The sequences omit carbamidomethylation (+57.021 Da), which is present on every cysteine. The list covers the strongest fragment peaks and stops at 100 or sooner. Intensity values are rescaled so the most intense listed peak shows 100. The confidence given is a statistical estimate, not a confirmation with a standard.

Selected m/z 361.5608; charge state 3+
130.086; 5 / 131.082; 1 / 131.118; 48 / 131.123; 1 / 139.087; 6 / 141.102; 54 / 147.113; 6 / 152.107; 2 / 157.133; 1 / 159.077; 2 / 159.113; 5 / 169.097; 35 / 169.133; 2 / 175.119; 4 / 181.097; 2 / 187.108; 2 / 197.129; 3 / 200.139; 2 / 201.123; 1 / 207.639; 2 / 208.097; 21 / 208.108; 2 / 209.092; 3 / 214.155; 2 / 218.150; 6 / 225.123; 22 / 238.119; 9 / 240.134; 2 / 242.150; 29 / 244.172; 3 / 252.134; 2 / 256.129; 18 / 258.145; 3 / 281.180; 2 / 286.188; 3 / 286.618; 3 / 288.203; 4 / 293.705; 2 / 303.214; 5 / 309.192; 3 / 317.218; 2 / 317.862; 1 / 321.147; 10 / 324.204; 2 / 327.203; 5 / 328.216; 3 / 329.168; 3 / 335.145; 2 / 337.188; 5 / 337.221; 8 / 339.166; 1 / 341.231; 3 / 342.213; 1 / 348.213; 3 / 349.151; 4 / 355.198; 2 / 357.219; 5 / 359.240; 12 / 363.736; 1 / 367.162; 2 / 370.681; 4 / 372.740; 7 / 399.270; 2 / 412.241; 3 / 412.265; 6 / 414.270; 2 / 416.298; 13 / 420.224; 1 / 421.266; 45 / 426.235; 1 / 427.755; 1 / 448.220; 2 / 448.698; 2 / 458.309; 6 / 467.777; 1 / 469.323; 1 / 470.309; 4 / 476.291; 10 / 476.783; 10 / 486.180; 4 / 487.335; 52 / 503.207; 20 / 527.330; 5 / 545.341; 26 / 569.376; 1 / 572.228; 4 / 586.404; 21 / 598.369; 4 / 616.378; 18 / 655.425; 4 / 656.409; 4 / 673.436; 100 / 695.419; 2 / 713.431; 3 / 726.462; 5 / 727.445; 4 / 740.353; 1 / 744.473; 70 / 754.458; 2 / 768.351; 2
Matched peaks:
147.11	y1 +K
303.21	y2 +R
416.30	y3 +L
487.34	y4 +A
244.17	y4 2+
586.40	y5 +V
293.71	y5 2+
673.44	y6 +S
337.22	y6 2+
744.47	y7 +A
372.74	y7 2+
421.27	y8 2+ +P
281.18	y8 3+
242.15	b2 +LQ
130.09	y1-NH3
286.19	y2-NH3
399.27	y3-NH3
200.14	y3-NH3 2+
469.32	y4-H2O
470.31	y4-NH3
569.38	y5-NH3
655.43	y6-H2O
656.41	y6-NH3
328.22	y6-H2O 2+
726.46	y7-H2O
727.45	y7-NH3
363.74	y7-H2O 2+
412.27	y8-H2O 2+
476.29	y9-H2O 2+
476.78	y9-NH3 2+
225.12	b2-NH3
214.16	a2
131.08	internal AS-CO
141.10	internal PA-CO
159.08	internal AS
159.11	internal SV-CO
169.10	internal PA
187.11	internal SV
238.12	internal PAS-H2O
240.13	internal ASV-H2O
256.13	internal PAS
258.15	internal ASV
341.23	internal ALR
355.20	internal PASV
426.24	internal PASVA
What it could be:
1. LQPASVALRK (confidence 99%)
Modified residues: none; Elemental formula: C48H87N15O13; Precursor mass error: -0.2 ppm; Share of listed intensity explained: 68%; Backbone bonds with an ion: 8 of 9; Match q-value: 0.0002; Protein's organism: Mus musculus

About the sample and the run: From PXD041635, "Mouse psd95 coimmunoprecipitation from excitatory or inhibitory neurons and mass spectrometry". Sample organism: Mus musculus. Conditions of this sample: genotype: PSD95-GFP knock-in, Cre in vGAT inhibitory neurons; neuron type: inhibitory; extract: GFP nanobody pull-down of PSD95 complexes. Proteolytic enzyme: trypsin. The instrument was LTQ, and the fragmentation method was HCD.